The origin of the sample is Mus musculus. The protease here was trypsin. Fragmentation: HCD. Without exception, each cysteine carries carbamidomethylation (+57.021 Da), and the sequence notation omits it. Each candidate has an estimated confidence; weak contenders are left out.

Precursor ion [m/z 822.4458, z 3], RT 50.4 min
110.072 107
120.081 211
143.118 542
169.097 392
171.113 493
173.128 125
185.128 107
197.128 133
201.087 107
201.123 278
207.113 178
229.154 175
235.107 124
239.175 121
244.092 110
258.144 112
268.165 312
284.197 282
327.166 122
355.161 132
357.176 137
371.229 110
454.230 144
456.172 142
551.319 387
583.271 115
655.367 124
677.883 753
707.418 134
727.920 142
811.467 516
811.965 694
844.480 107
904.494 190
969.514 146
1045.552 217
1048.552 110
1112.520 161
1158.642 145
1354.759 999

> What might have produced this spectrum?
GLLSSAEGEPAVPVLSNHRPPQPL - 99%

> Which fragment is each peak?
immonium H = 110.07; a2 = 143.12; int PA = 169.10; b2 = 171.11; int LS-28 = 173.13; int VP = 197.13; int AE = 201.09; int LS = 201.12; y2 = 229.15; int PAV = 268.17; b3 = 284.20; int GEPA = 355.16; b4 = 371.23; y5 = 551.32; y12^2 = 677.88; y6 = 707.42; y15^2 = 811.47; y15^2 iso1 = 811.97; y7 = 844.48; y17^2 = 904.49; y9 = 1045.55; y10 = 1158.64; y12 = 1354.76

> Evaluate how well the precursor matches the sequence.
Compared with the calculated m/z (822.4431), the error amounts to +3.3 ppm.

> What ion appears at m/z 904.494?
m/z 904.494 represents y17^2, namely the last 17 residues (GEPAVPVLSNHRPPQPL), charge 2+.

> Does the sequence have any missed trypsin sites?
None were missed.

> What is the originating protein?
Carbonic anhydrase 1 (Ca1, P13634), residues 229 to 252.